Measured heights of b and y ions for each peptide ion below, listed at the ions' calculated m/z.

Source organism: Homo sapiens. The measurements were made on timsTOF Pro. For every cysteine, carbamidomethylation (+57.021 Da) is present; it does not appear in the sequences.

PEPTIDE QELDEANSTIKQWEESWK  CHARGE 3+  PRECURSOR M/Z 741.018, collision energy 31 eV
{258.108, 32} (b2)
{333.192, 73} (y2)
{371.193, 63} (b3)
{420.224, 18} (y3)
{549.267, 37} (y4)
{560.775, 75} (y8(2+))
{615.304, 55} (b11(2+))
{617.317, 57} (y9(2+))
{667.841, 69} (y10(2+))
{678.309, 48} (y5)
{679.333, 16} (b12(2+))
{711.357, 19} (y11(2+))
{768.378, 46} (y12(2+))
{803.897, 70} (y13(2+))
{864.389, 100} (y6)
{868.418, 66} (y14(2+))
{887.374, 42} (b8)
{925.931, 44} (y15(2+))
{982.473, 89} (y16(2+))
{988.422, 44} (b9)
{992.447, 14} (y7)
{1037.971, 52} (b17(2+))
{1120.542, 55} (y8)

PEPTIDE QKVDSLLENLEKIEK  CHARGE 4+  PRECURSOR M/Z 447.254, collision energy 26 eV
{336.190, 69} (b6(2+))
{356.229, 51} (b3)
{389.239, 68} (y3)
{437.256, 64} (y7(2+))
{471.256, 40} (b4)
{501.777, 61} (y8(2+))
{517.334, 61} (y4)
{558.288, 51} (b5)
{635.338, 100} (b11(2+))
{646.377, 42} (y5)
{671.372, 13} (b6)
{759.461, 63} (y6)
{873.504, 68} (y7)
{1002.547, 30} (y8)

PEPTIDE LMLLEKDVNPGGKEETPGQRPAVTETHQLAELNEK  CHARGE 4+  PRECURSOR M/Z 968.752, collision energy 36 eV
{358.216, 58} (b3)
{472.756, 100} (y8(2+))
{503.282, 51} (y4)
{591.809, 55} (y10(2+))
{600.343, 41} (b5)
{728.438, 95} (b6)
{816.446, 61} (y7)
{843.464, 60} (b7)
{942.533, 62} (b8)
{1056.576, 19} (b9)
{1059.551, 80} (y19(2+))
{1110.074, 60} (y20(2+))
{1210.650, 78} (b11)
{1239.117, 72} (y22(2+))

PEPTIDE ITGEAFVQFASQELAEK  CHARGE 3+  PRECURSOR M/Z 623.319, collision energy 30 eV
{276.155, 83} (y2)
{347.193, 59} (y3)
{401.203, 61} (b4)
{402.709, 69} (y7(2+))
{438.227, 35} (y8(2+))
{460.277, 63} (y4)
{472.240, 40} (b5)
{589.319, 15} (y5)
{619.309, 91} (b6)
{625.325, 66} (y11(2+))
{717.378, 24} (y6)
{718.377, 49} (b7)
{804.410, 86} (y7)
{846.436, 45} (b8)
{875.447, 59} (y8)
{993.504, 44} (b9)
{1022.515, 100} (y9)
{1150.574, 7} (y10)
{1151.573, 42} (b11)

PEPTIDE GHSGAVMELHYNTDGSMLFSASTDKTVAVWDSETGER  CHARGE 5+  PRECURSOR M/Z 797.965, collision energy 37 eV
{282.120, 44} (b3)
{304.162, 38} (y2)
{361.183, 38} (y3)
{410.178, 39} (b5)
{462.231, 36} (y4)
{509.247, 37} (b6)
{510.240, 34} (b10(2+))
{591.273, 100} (y5)
{640.287, 45} (b7)
{648.793, 58} (b12(2+))
{678.305, 35} (y6)
{699.317, 51} (b13(2+))
{756.830, 57} (b14(2+))
{769.330, 49} (b8)
{785.341, 40} (b15(2+))
{793.332, 55} (y7)
{796.881, 64} (y14(2+))
{828.857, 46} (b16(2+))
{847.405, 39} (y15(2+))
{882.414, 81} (b9)
{894.377, 39} (b17(2+))
{926.440, 15} (y17(2+))
{950.919, 47} (b18(2+))
{969.956, 24} (y18(2+))
{979.412, 52} (y8)
{1024.454, 43} (b19(2+))
{1067.970, 45} (b20(2+))
{1078.480, 28} (y9)
{1149.517, 13} (y10)
{1182.536, 34} (b11)
{1349.633, 5} (y12)

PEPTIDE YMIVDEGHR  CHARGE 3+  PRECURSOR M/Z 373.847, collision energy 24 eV
{295.111, 29} (b2)
{312.178, 41} (y2)
{369.199, 47} (y3)
{413.214, 37} (y7(2+))
{498.242, 47} (y4)
{613.269, 100} (y5)
{712.337, 69} (y6)

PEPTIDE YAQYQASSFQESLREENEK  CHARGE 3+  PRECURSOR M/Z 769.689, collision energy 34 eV
{195.603, 4} (y3(2+))
{235.108, 28} (b2)
{363.166, 22} (b3)
{390.198, 27} (y3)
{459.238, 32} (y7(2+))
{519.241, 29} (y4)
{526.230, 36} (b4)
{648.284, 34} (y5)
{654.288, 56} (b5)
{704.839, 45} (y11(2+))
{725.325, 32} (b6)
{748.355, 41} (y12(2+))
{791.871, 54} (y13(2+))
{804.385, 35} (y6)
{812.357, 16} (b7)
{827.389, 42} (y14(2+))
{891.419, 100} (y15(2+))
{894.913, 24} (b15(2+))
{972.950, 44} (y16(2+))
{1004.501, 33} (y8)
{1036.980, 41} (y17(2+))
{1072.498, 33} (y18(2+))
{1408.670, 21} (y11)

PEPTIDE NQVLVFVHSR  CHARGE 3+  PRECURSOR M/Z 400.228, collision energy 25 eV
{243.109, 28} (b2)
{262.151, 33} (y2)
{342.177, 100} (b3)
{372.711, 54} (y6(2+))
{399.210, 53} (y3)
{469.266, 27} (b8(2+))
{498.278, 93} (y4)
{645.347, 74} (y5)
{744.415, 24} (y6)
{857.499, 24} (y7)

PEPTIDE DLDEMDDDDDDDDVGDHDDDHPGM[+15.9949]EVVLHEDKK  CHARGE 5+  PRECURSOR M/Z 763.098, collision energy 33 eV
{229.118, 36} (b2)
{275.208, 74} (y2)
{344.145, 58} (b3)
{473.188, 100} (b4)
{519.277, 72} (y4)
{604.228, 69} (b5)
{656.336, 47} (y5)
{699.358, 46} (y12(2+))
{719.255, 60} (b6)
{767.888, 44} (y13(2+))
{769.420, 48} (y6)
{834.282, 35} (b7)
{868.489, 36} (y7)
{1008.958, 100} (y17(2+))
{1144.516, 78} (y20(2+))

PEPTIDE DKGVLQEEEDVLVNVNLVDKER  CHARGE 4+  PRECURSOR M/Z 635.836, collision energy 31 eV
{244.129, 70} (b2)
{400.219, 67} (b4)
{432.257, 82} (y3)
{437.243, 84} (y7(2+))
{486.777, 59} (y8(2+))
{513.303, 59} (b5)
{543.799, 81} (y9(2+))
{547.283, 77} (y4)
{572.262, 20} (b10(2+))
{593.333, 63} (y10(2+))
{641.362, 84} (b6)
{646.352, 81} (y5)
{649.875, 100} (y11(2+))
{699.409, 39} (y12(2+))
{756.923, 71} (y13(2+))
{759.436, 46} (y6)
{770.404, 31} (b7)
{821.444, 75} (y14(2+))
{873.479, 93} (y7)
{885.965, 73} (y15(2+))
{899.447, 56} (b8)
{972.547, 45} (y8)
{1028.490, 50} (b9)
{1086.590, 46} (y9)
{1143.516, 15} (b10)
{1185.659, 53} (y10)
{1298.743, 30} (y11)

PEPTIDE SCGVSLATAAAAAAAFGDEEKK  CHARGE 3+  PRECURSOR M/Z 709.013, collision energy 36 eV
{248.070, 39} (b2)
{275.208, 19} (y2)
{305.091, 59} (b3)
{404.160, 37} (b4)
{404.250, 48} (y3)
{426.709, 66} (y7(2+))
{491.192, 38} (b5)
{497.746, 74} (y9(2+))
{533.293, 77} (y4)
{604.301, 31} (y12(2+))
{639.820, 31} (y13(2+))
{648.320, 42} (y5)
{675.313, 39} (b7)
{705.341, 100} (y6)
{725.862, 53} (y15(2+))
{761.381, 37} (y16(2+))
{776.361, 31} (b8)
{847.398, 31} (b9)
{852.410, 46} (y7)
{861.439, 50} (y18(2+))
{923.447, 48} (y8)
{939.484, 33} (y20(2+))
{994.484, 57} (y9)
{1065.521, 50} (y10)
{1136.558, 17} (y11)
{1207.595, 13} (y12)
{1278.632, 27} (y13)

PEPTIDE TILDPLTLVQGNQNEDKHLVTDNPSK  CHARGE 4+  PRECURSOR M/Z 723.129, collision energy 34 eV
{328.223, 82} (b3)
{331.198, 79} (y3)
{443.250, 77} (b4)
{445.241, 56} (y4)
{540.303, 91} (b5)
{560.267, 100} (y5)
{569.814, 68} (y10(2+))
{627.328, 45} (y11(2+))
{653.387, 78} (b6)
{661.315, 70} (y6)
{754.435, 50} (b7)
{760.384, 18} (y7)
{812.900, 54} (y14(2+))
{867.519, 56} (b8)
{869.921, 99} (y15(2+))
{873.468, 22} (y8)
{898.432, 70} (y16(2+))
{962.461, 59} (y17(2+))
{1011.996, 68} (y18(2+))
{1119.062, 74} (y20(2+))
{1138.621, 32} (y10)
{1175.604, 94} (y21(2+))
{1224.130, 77} (y22(2+))